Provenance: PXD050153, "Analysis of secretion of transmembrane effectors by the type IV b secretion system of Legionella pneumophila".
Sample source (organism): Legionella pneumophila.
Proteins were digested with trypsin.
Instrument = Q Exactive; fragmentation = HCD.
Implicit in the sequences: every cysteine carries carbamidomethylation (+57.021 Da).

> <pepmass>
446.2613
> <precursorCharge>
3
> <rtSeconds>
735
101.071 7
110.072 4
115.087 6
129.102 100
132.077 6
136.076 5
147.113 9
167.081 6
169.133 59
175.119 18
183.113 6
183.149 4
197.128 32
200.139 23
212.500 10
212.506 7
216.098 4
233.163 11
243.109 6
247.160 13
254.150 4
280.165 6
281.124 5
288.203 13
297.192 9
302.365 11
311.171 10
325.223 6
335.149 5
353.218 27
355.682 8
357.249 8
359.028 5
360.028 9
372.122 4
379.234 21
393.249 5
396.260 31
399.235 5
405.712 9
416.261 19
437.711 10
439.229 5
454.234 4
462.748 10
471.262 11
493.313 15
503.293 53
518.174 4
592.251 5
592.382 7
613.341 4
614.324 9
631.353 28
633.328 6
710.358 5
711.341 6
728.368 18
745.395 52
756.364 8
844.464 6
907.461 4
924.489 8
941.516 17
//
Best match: AKPVPVNQSQLR - 0.98
Elemental formula: C58H101N19O17 | Error: -0.2 ppm | Explained intensity: 63% | Measured neutral mass: 1335.762 Da | Peptide ends: one end was not made by the enzyme
Identified fragments: 101.07 immonium Q; 169.13 internal-PV-CO; 175.12 y1; 183.11 b2-NH3; 197.13 internal-PV; 200.14 b2; 216.10 internal-QS; 243.11 internal-NQ; 247.16 b5++; 280.17 b3-NH3; 288.20 y2; 297.19 b3; 311.17 internal-PVN; 325.22 internal-KPV; 379.23 b4-NH3; 393.25 internal-PVPV; 396.26 b4; 399.24 y3-NH3; 416.26 y3; 439.23 internal-PVNQ; 462.75 y8-NH3++; 471.26 y8++; 493.31 b5; 503.29 y4; 592.38 b6; 613.34 y5-H2O; 614.32 y5-NH3; 631.35 y5; 728.37 y6-NH3; 745.40 y6; 844.46 y7; 924.49 y8-NH3; 941.52 y8